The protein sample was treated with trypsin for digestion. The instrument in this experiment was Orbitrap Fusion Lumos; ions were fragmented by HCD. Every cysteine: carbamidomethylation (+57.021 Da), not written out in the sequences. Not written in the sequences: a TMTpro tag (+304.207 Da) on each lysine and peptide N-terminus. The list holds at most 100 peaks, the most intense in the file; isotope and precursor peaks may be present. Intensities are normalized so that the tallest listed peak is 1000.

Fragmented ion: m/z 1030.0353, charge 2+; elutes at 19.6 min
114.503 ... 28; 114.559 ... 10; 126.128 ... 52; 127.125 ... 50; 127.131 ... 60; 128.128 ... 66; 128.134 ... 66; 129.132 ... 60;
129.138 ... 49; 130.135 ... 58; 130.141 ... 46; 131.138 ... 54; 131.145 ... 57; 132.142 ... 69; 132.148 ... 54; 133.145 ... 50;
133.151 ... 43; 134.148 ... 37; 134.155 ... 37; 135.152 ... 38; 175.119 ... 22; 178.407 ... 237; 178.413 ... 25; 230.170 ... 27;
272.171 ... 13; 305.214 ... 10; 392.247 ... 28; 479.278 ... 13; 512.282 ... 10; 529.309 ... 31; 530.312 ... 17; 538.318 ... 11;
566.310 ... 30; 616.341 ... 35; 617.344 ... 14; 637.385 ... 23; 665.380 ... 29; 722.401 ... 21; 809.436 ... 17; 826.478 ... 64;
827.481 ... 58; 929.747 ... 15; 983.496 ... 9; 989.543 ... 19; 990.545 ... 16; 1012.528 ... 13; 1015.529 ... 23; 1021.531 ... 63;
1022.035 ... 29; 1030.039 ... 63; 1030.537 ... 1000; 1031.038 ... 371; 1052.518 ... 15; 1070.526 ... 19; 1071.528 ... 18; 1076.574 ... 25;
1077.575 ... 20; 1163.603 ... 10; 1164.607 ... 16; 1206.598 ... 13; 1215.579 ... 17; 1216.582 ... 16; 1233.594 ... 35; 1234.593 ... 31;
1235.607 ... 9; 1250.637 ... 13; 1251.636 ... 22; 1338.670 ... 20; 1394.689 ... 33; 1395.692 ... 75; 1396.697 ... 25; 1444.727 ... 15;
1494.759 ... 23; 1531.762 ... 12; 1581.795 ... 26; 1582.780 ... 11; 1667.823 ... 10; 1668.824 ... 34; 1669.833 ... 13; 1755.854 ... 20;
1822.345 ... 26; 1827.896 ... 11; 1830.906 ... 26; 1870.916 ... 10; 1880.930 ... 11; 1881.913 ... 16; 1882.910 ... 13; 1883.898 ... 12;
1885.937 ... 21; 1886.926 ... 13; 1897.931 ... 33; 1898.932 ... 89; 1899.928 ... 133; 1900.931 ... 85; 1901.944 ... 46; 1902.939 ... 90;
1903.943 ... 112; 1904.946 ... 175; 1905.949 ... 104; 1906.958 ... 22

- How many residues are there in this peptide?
  Its length is 18 residues.

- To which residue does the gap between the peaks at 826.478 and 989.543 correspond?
  Gap of 163.065 observed, consistent with residue mass 163.063 for tyrosine (Y).

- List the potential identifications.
  SSSVGSSSSYPISPAVSR (confidence 99%)

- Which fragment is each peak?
  175.119 y1
529.309 y5
616.341 y6
826.478 y8
989.543 y9
1076.574 y10
1163.603 y11
1250.637 y12
1394.689 y14
1667.823 y17
392.247 b1
479.278 b2
566.310 b3
665.380 b4
722.401 b5
809.436 b6
983.496 b8
1070.526 b9
1233.594 b10
512.282 y5-17
1052.518 b9-18
1215.579 b10-18
538.318 a3
637.385 a4
1021.531 prec-17(2+)
1030.039 prec(2+)
305.214 cleaved tag
126.128 reporter
127.125 reporter
127.131 reporter
128.128 reporter
128.134 reporter
129.132 reporter
129.138 reporter
130.135 reporter
130.141 reporter
131.138 reporter
131.145 reporter
132.142 reporter
132.148 reporter
133.145 reporter
133.151 reporter
134.148 reporter
134.155 reporter
135.152 reporter
530.312 y5 M+1
617.344 y6 M+1
827.481 y8 M+1
990.545 y9 M+1
1022.035 prec-17(2+) M+1
1071.528 b9 M+1
1077.575 y10 M+1
1216.582 b10-18 M+1
1234.593 b10 M+1
1235.607 b10 M+2